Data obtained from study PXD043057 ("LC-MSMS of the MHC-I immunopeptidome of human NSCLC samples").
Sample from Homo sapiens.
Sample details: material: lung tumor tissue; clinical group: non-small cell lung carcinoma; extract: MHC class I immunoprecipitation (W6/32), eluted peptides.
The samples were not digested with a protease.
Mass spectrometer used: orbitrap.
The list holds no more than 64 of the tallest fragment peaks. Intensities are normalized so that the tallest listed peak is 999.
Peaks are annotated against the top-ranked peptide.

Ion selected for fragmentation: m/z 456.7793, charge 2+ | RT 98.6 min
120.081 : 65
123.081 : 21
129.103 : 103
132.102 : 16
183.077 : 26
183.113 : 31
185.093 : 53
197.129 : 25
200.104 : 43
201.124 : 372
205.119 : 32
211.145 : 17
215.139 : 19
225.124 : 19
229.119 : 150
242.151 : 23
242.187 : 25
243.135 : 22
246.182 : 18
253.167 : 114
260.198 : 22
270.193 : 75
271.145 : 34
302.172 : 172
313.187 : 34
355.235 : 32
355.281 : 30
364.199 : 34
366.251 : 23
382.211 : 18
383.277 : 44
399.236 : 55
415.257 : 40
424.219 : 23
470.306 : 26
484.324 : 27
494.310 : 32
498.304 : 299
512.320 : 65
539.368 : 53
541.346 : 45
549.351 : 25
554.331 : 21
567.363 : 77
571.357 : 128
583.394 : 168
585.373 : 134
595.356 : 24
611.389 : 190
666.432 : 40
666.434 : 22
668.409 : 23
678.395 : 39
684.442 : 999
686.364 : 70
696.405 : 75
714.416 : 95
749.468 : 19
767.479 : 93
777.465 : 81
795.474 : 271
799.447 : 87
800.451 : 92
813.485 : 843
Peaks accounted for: y2 205.119; y3 302.172; y4 415.257; y5 571.357; y6 684.442; y7 813.485; b2 229.119; b4 498.304; b5 611.389; b7 795.474; y5-NH3 554.331; y6-H2O 666.432; b7-H2O 777.465; a2 201.124; a5 583.394; a7 767.479; PS internal 185.093; LP internal 211.145; EL-CO internal 215.139; EL-H2O internal 225.124; EL internal 243.135; LR internal 270.193; LRL internal 383.277; ELR internal 399.236; ELRL internal 512.320
Proposed sequence: VELRLPSV
Certainty: almost certain
Runners-up: none
Intensity explained: 71%; Cleavages seen: 7 of 7; Species: Homo sapiens; Measured neutral mass: 911.544 Da; Residues whose order the peaks leave open: none